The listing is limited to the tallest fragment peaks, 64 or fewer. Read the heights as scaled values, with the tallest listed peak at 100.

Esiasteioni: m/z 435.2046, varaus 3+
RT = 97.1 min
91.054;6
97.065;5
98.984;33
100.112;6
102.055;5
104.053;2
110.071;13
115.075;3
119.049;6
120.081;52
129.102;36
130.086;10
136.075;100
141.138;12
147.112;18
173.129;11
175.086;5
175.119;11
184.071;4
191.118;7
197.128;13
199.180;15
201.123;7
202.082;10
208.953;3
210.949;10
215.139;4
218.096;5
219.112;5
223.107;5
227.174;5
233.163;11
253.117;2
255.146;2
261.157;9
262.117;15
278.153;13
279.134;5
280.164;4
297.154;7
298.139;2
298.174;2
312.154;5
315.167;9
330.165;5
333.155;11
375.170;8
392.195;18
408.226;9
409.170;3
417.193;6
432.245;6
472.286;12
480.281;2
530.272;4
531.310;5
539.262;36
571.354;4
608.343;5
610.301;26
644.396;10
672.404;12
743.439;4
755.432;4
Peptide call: NSLESYAFNMK
ID confidence: 0.99
Mods: none; Formula: C57H86N14O19S; Monoisotopic mass: 1302.5914 Da; Precursor mass error: +0.4 ppm; Explained intensity: 60%; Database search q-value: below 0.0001; Neutral mass: 1302.592 Da
Matched peaks: y1 at 147.112; y2 at 278.153; y3 at 392.195; y4 at 539.262; y5 at 610.301; b2 at 202.082; b3 at 315.167; y1-H2O at 129.102; y1-NH3 at 130.086; y3-NH3 at 375.170; b2-H2O at 184.071; b3-H2O at 297.154; b3-NH3 at 298.139; int SL-CO at 173.129; int AF-CO at 191.118; int SL at 201.123; int AF at 219.112; int FN at 262.117; int SLE-H2O at 312.154; int SLE at 330.165; int AFN at 333.155; E immonium at 102.055; M immonium at 104.053; F immonium at 120.081; Y immonium at 136.075

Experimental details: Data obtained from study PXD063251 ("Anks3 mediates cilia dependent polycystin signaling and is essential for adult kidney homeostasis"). Sample origin: Mus musculus. Conditions of this sample: strain: Pkd1 flox/flox; Pax8rtTA; TetOCre; material: primary kidney cell culture; extract: anti-Anks3 immunoprecipitate, 75 kDa gel band. Proteolytic enzyme: trypsin. Spectra from Q Exactive Plus.